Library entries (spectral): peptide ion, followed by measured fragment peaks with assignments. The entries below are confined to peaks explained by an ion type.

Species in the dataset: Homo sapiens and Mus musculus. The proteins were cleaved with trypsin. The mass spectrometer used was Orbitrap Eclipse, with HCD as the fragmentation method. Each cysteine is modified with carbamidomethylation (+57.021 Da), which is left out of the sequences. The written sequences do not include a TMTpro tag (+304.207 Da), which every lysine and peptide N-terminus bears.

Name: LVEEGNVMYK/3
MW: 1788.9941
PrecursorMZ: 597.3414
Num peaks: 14
136.076 38 imm Y
305.215 29 cleaved tag
390.304 6 a1+
418.299 25 b1+
451.320 100 y1+
517.367 23 b2+
614.384 27 y2+
618.415 8 a3+
646.410 24 b3+
745.424 11 y3+
775.452 10 b4+
832.474 14 b5+
918.521 5 a6+
946.516 26 b6+
Certainty: high

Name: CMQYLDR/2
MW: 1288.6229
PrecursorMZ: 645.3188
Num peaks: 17
136.075 21 imm Y
158.092 13 y1-NH3+
175.119 100 y1+
273.119 13 y2-NH3+
290.146 7 y2+
305.214 16 cleaved tag
386.204 4 y3-NH3+
403.230 7 y3+
423.170 6 internal MQY
437.251 9 a1+
465.245 26 b1+
549.265 4 y4-NH3+
566.293 8 y4+
596.286 13 b2+
724.344 17 b3+
825.392 4 y6+
887.408 5 b4+
Certainty: high

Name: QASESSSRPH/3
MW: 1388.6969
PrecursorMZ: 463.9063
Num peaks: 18
156.077 25 y1+
235.119 26 y2-H2O+
253.130 36 y2+
305.214 40 cleaved tag
405.278 19 a1+
418.204 12 internal SSSR
433.273 100 b1+
476.315 10 a2+
496.263 18 y4+
504.310 39 b2+
563.347 8 a3+
573.332 9 b3-H2O+
583.295 27 y5+
591.342 16 b3+
670.327 33 y6+
720.385 6 b4+
781.360 12 y7-H2O+
799.369 7 y7+
Certainty: high

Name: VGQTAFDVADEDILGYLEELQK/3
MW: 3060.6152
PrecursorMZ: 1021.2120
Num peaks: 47
120.081 14 imm F
136.076 15 imm Y
187.071 10 internal AD
187.108 7 internal DV-CO
215.103 6 internal DV
215.139 5 internal LE-CO
221.092 6 internal GY
243.134 9 internal LE
245.077 16 internal DE
259.093 5 internal EE
263.103 11 internal FD
286.140 7 internal DVA
305.215 15 cleaved tag
316.114 6 internal ADE
334.140 8 internal AFD
334.176 9 internal LGY
360.104 13 internal DED
372.177 6 internal LEE
376.288 8 a1+
404.283 33 b1+
431.141 16 internal ADED
435.188 7 internal TAFD
451.320 55 y1+
461.304 11 b2+
561.368 11 a3+
562.352 15 y2-NH3+
579.379 36 y2+
589.363 36 b3+
672.401 14 b4-H2O+
690.411 37 b4+
692.463 22 y3+
733.453 6 a5+
743.438 7 b5-H2O+
761.448 59 b5+
821.506 13 y4+
880.521 6 a6+
908.516 28 b6+
932.536 4 y5-H2O+
950.548 13 y5+
1023.543 100 b7+
1063.632 8 y6+
1094.617 4 a8+
1122.611 38 b8+
1193.649 12 b9+
1283.716 8 y8+
1308.676 9 b10+
1552.744 19 b12+
Certainty: high

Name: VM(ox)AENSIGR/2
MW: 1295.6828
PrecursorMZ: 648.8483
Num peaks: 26
158.092 7 y1-NH3+
175.119 14 y1+
215.114 5 y2-NH3+
232.140 5 y2+
305.214 12 cleaved tag
345.224 7 y3+
376.288 46 a1+
404.283 17 b1+
415.229 3 y4-NH3+
432.257 6 y4+
487.320 4 b2-CH4SO+
529.273 7 y5-NH3+
546.299 22 y5+
551.318 4 b2+
558.357 4 b3-CH4SO+
616.849 100 precursor-CH4SO++
622.355 3 b3+
675.342 4 y6+
687.399 8 b4-CH4SO+
728.368 7 y7-H2O+
746.379 15 y7+
751.396 3 b4+
801.443 7 b5-CH4SO+
829.416 20 y8-CH4SO+
888.473 7 b6-CH4SO+
1104.565 3 b8-H2O+
Certainty: high

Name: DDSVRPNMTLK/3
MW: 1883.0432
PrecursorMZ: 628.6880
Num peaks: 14
305.215 52 cleaved tag
420.241 28 b1+
439.239 15 b5++
451.320 100 y1+
535.269 46 b2+
564.405 33 y2+
622.301 44 b3+
665.452 23 y3+
675.399 41 y9++
721.368 18 b4+
732.912 35 y10++
796.492 14 y4+
860.443 36 b5-NH3+
1007.588 34 y6+
Certainty: high